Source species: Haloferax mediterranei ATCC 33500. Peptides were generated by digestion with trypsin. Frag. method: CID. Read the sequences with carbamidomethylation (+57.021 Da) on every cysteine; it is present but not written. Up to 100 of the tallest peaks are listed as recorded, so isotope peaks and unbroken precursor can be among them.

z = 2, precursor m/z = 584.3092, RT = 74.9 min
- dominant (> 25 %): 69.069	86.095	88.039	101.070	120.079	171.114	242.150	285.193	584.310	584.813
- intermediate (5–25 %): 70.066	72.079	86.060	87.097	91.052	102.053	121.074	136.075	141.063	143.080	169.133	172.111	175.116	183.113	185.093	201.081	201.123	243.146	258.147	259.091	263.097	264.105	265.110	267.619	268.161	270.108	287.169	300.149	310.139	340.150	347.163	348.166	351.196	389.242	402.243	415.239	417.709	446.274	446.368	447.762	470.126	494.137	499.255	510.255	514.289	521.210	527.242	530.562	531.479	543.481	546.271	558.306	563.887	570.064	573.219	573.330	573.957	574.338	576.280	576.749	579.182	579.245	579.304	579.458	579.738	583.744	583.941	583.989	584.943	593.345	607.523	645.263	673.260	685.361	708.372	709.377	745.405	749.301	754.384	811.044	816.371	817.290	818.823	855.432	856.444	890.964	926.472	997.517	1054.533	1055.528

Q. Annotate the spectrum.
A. 175.12 y1, 446.27 y4, 593.35 y5, 708.37 y6, 855.43 y7, 926.47 y8, 997.52 y9, 499.26 y9(2+), 1054.53 y10, 171.11 b2, 242.15 b3, 584.31 p(2+), 86.10 Imm-L/I, 88.04 Imm-D, 120.08 Imm-F, 87.10 Imm-L/I+i, 584.81 p(2+)+i, 709.38 y6+i, 1055.53 y10+i

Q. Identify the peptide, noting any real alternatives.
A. IGAAFDFGTLR
Match probability: 0.99

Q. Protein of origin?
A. DUF4013 domain-containing protein (HFX_2876, I3R8I6), residues 146 to 156.

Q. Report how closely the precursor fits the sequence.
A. Theoretical m/z 584.3115; mass error -3.9 ppm.

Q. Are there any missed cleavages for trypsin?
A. None present.

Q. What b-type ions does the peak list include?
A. b2 and b3.